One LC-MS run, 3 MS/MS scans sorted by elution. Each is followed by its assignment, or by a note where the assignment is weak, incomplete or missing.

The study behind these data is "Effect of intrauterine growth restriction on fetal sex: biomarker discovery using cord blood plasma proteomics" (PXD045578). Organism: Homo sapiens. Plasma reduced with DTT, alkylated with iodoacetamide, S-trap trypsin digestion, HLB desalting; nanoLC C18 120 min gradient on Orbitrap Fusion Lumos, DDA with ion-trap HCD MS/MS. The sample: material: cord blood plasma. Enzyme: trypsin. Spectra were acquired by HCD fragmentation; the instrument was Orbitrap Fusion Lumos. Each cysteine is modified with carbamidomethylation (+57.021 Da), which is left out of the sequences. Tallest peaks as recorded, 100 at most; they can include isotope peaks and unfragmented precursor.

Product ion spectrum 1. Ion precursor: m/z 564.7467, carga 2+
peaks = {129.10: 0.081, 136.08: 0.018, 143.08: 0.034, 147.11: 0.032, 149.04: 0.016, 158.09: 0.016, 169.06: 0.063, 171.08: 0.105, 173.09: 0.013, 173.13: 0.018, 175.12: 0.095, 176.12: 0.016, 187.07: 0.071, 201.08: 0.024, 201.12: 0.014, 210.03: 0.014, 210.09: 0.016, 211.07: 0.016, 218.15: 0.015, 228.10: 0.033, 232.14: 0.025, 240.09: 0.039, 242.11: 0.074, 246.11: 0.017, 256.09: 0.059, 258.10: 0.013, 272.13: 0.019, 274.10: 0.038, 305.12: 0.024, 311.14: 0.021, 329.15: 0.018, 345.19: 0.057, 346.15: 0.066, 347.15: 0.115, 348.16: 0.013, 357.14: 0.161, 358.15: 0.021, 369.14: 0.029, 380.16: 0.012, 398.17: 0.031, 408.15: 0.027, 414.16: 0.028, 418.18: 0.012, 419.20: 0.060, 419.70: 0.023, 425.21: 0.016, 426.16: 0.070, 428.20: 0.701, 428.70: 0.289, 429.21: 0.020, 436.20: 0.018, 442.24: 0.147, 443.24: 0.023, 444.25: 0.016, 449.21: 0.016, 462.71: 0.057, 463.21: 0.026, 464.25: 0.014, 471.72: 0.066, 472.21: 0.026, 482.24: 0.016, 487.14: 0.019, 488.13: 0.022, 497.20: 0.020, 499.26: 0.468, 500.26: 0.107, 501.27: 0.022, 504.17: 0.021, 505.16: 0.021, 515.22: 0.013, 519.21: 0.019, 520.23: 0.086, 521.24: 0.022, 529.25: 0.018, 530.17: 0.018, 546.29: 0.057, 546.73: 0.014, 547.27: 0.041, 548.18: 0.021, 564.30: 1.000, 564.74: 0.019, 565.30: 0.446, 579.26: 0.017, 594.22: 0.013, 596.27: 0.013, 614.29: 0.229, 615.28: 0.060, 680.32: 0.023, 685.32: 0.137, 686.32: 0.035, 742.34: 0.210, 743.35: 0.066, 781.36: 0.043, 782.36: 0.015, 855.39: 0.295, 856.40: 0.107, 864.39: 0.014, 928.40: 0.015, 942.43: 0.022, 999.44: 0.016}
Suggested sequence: EGSP[Oxidation]GADGPP[Oxidation]GR (confidence 75%)
Measured neutral mass: 1127.479 Da
Assignments: internal P[Oxidation]G-CO 143.08, y1-NH3+ 158.09, b2-H2O+ 169.06, internal P[Oxidation]G 171.08, y1+ 175.12, y1+ M+1 176.12, b2+ 187.07, y2+ 232.14, internal P[Oxidation]GA 242.11, b3-H2O+ 256.09, b3+ 274.10, internal SP[Oxidation]GA 329.15, y3+ 345.19, internal P[Oxidation]GAD 357.14, b4-H2O+ 369.14, y9-H2O++ 419.20, y9-H2O++ M+1 419.70, y4-NH3+ 425.21, b5-H2O+ 426.16, y9++ 428.20, y9++ M+1 428.70, y9++ M+2 429.21, y4+ 442.24, y4+ M+1 443.24, y10-H2O++ 462.71, y10-H2O++ M+1 463.21, y10++ 471.72, y5-NH3+ 482.24, b6-H2O+ 497.20, y5+ 499.26, y5+ M+1 500.26, parent++ 564.74, y6-H2O+ 596.27, y6+ 614.29, y6+ M+1 615.28, y7+ 685.32, y8+ 742.34, y8+ M+1 743.35, y9+ 855.39, y9+ M+1 856.40, y10+ 942.43, y11+ 999.44

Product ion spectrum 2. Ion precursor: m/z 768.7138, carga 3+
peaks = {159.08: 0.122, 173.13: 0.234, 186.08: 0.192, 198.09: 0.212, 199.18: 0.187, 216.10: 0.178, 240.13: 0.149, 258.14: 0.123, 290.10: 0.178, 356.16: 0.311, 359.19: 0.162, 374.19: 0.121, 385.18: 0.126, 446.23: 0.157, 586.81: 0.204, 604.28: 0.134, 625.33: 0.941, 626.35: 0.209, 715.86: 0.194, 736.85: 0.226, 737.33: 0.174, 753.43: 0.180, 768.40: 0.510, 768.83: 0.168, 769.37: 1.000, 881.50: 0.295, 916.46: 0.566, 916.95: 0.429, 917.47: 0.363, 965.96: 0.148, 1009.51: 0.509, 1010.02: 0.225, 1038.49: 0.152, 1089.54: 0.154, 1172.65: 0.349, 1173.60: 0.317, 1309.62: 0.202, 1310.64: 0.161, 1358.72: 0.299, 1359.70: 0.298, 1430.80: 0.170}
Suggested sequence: ASQSVSSNLAWYQ[Deamidated]QKPGQAPR (confidence 75%); else ASQSVSSN[Deamidated]LAWYQQKPGQAPR (confidence 5%); else ASQSVSSNLAWYQQ[Deamidated]KPGQAPR (confidence 5%)
Too few site-determining ions to place the modification firmly.
Measured neutral mass: 2303.120 Da
Assignments for the leading candidate: b2+ 159.08, b4-H2O+ 356.16, y6+ 625.33, y12++ 715.86, y7+ 753.43, y8+ 881.50, y16++ 916.46, y16++ M+1 916.95, y18++ 1009.51, y18++ M+1 1010.02, y10+ 1173.60, y11+ 1359.70

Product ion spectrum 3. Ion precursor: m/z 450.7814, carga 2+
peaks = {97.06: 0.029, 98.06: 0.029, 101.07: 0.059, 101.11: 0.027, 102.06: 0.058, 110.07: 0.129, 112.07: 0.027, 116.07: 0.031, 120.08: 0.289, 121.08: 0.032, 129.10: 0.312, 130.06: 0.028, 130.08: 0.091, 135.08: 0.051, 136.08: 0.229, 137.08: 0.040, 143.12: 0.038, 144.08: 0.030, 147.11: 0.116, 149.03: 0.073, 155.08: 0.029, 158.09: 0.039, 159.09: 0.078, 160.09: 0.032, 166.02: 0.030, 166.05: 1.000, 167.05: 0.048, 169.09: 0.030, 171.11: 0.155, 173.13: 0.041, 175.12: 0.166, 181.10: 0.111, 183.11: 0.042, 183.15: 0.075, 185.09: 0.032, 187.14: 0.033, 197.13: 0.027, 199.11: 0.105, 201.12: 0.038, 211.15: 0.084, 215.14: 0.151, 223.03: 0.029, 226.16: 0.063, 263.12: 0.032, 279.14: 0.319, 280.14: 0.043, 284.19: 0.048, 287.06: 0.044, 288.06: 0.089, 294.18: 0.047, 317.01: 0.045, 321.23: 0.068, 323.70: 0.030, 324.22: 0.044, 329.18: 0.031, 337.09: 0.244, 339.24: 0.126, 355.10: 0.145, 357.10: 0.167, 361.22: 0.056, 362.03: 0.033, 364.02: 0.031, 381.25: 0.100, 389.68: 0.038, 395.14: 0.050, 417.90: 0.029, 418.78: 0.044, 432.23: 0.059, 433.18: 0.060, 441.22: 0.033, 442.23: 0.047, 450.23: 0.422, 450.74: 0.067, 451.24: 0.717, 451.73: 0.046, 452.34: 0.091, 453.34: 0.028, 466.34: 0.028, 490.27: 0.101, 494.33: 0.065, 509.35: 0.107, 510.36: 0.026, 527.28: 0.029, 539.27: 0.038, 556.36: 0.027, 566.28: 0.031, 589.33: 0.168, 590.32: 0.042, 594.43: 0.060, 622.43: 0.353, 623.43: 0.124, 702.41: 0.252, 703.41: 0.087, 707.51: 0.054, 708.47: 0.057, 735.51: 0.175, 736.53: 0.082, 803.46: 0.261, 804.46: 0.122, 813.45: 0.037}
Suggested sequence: KPIIGILM[Oxidation] (confidence 98%)
Intensity explained: 28%
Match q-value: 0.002
Protein match: Gamma-glutamyl hydrolase (GGH, Q92820)
Species: Homo sapiens
Measured neutral mass: 899.548 Da
Order not fixed by the main ion series: K1-P2, I4-G5
Assignments: a1+ 101.11, y1-CH4SO+ 102.06, y1+ 166.05, y1+ M+1 167.05, y2-CH4SO+ 215.14, b2+ 226.16, y2+ 279.14, y2+ M+1 280.14, b3-H2O+ 321.23, b3+ 339.24, parent-CH4SO++ 418.78, internal PIIGI 494.33, b5+ 509.35, a6+ 594.43, b6+ 622.43, b6+ M+1 623.43, b7+ 735.51